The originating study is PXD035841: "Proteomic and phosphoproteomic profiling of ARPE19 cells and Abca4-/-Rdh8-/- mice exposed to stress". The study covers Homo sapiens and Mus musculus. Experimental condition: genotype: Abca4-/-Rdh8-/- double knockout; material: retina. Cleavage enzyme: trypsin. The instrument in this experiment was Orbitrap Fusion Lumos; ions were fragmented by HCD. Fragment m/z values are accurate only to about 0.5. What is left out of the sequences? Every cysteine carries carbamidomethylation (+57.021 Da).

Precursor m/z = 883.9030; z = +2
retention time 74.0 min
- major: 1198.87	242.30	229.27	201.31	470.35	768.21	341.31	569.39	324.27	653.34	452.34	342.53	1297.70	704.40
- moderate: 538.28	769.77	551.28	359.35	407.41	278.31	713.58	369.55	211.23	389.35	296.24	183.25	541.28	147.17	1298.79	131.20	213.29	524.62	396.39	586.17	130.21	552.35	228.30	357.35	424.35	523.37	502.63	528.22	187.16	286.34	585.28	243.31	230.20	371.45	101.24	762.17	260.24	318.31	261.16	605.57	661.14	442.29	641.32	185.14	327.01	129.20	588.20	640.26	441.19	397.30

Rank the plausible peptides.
{"EVLQVGEMIDDMEMK": "firm"}

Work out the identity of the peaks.
* 147.17 = y(1) +K
* 278.31 = y(2) +M
* 407.41 = y(3) +E
* 538.28 = y(4) +M
* 653.34 = y(5) +D
* 768.21 = y(6) +D
* 441.19 = y(7)(2+) +I
* 1198.87 = y(10) +GEM
* 1297.70 = y(11) +V
* 713.58 = y(12)(2+) +Q
* 229.27 = b(2) +EV
* 470.35 = b(4) +LQ
* 569.39 = b(5) +V
* 129.20 = y(1)-18
* 130.21 = y(1)-17
* 260.24 = y(2)-18
* 389.35 = y(3)-18
* 211.23 = b(2)-18
* 324.27 = b(3)-18
* 452.34 = b(4)-18
* 551.28 = b(5)-18
* 201.31 = a(2)
* 442.29 = a(4)
* 1298.79 = y(11) M+1

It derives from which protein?
Regulator of G-protein signaling 9-binding protein (Rgs9bp, Q148R9, Mus musculus), residues 153 to 167.

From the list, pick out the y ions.
y1, y2, y3, y4, y5, y6, y7, y10, y11 and y12.

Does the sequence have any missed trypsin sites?
None present.